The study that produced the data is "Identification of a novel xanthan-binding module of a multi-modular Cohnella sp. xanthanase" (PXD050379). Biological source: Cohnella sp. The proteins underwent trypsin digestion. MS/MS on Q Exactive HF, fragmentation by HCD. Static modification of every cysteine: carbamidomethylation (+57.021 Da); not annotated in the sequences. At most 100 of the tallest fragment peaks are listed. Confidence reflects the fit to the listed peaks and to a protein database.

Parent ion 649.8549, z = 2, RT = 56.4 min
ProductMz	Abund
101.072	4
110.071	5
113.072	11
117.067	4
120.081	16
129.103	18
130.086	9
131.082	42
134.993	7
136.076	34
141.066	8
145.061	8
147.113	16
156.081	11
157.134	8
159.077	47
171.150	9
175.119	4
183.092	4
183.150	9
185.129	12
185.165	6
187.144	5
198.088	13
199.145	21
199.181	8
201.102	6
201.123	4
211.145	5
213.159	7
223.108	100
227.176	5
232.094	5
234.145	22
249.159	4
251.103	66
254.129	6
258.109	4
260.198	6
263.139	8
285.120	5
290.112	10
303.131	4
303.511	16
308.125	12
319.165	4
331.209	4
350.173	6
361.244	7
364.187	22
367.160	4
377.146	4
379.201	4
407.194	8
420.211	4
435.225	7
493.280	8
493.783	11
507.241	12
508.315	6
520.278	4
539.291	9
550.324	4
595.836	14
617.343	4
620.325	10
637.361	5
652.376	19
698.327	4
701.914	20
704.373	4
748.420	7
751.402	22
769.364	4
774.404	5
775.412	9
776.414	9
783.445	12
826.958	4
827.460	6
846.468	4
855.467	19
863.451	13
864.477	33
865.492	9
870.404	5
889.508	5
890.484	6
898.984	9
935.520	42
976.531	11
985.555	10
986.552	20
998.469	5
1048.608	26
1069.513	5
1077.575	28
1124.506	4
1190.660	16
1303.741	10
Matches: {"SYLALNEFTLK": "firm, 99%"}
PTMs: none | Formula: C61H95N13O18 | Monoisotopic mass: 1297.6918 Da | Error: +2.6 ppm | Backbone bonds with an ion: 9 of 10 | Protein: NAD kinase (nadK, A0ABT6TBL4) | Position in protein: 115-125 | Residues whose order the peaks leave open: S1-Y2
Marked peaks: {"y1": 147.113, "y2": 260.198, "y3": 361.244, "y4": 508.315, "y5": 637.361, "y6": 751.402, "y7": 864.477, "y8": 935.520, "y9": 1048.608, "b2": 251.103, "b3": 364.187, "b4": 435.225, "y1-H2O": 129.103, "y1-NH3": 130.086, "y5-NH3": 620.325, "y7-H2O": 846.468, "a2": 223.108, "imm F": 120.081, "imm Y": 136.076}